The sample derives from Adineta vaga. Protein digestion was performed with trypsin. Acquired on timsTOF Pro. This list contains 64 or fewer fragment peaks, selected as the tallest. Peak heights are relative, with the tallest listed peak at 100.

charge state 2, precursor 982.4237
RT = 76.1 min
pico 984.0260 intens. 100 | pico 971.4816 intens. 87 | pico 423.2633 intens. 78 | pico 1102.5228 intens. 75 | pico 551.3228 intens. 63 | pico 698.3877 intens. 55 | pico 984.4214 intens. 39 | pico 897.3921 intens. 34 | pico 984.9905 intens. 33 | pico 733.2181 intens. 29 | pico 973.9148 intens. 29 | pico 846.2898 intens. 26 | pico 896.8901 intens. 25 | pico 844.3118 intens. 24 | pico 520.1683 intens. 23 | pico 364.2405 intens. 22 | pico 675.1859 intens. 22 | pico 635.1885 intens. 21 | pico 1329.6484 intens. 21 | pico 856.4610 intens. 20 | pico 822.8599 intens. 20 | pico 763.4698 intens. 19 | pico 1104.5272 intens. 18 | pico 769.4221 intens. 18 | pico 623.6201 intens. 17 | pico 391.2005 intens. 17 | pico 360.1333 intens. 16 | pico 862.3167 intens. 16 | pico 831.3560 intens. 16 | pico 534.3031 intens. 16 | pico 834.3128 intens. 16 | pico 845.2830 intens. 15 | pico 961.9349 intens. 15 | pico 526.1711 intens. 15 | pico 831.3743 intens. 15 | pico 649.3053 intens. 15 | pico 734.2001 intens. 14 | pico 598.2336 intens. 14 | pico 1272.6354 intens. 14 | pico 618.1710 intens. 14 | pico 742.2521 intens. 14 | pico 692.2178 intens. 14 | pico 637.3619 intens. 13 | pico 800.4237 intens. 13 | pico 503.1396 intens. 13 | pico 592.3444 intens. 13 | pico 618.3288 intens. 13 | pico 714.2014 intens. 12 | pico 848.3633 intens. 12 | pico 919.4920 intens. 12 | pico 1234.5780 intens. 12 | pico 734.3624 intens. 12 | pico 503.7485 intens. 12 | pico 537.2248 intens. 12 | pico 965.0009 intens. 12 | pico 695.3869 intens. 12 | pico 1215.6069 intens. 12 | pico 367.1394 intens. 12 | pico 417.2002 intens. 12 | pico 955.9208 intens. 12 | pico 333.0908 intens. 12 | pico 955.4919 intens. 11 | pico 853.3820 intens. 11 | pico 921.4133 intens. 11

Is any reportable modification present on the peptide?
Yes, it has carbamidomethylation on C5.

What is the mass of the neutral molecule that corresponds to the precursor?
The value is 1962.833 Da, the product of (m/z − 1.00728) and 2.

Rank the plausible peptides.
* GNMGC[Carbamidomethyl]DGGLMDSAFQYIK (firm)

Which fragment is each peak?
[(360.1333, "b4+"), (423.2633, "y3+"), (503.1396, "b5-NH3+"), (520.1683, "b5+"), (551.3228, "y4+"), (618.1710, "b6-NH3+"), (635.1885, "b6+"), (675.1859, "b7-NH3+"), (692.2178, "b7+"), (698.3877, "y5+"), (769.4221, "y6+"), (822.8599, "y15-NH3++"), (831.3743, "y15++"), (844.3118, "b9-H2O+"), (845.2830, "b9-NH3+"), (856.4610, "y7+"), (862.3167, "b9+"), (896.8901, "y16++"), (897.3921, "y16++ 13C"), (971.4816, "y8+"), (973.9148, "prec-NH3++"), (1102.5228, "y9+"), (1215.6069, "y10+"), (1272.6354, "y11+"), (1329.6484, "y12+")]

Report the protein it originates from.
Cathepsin L (EDS130_LOCUS11381, A0A814BTU4, Adineta ricciae), residues 179 to 196 (other genes whose proteins hold it: 16).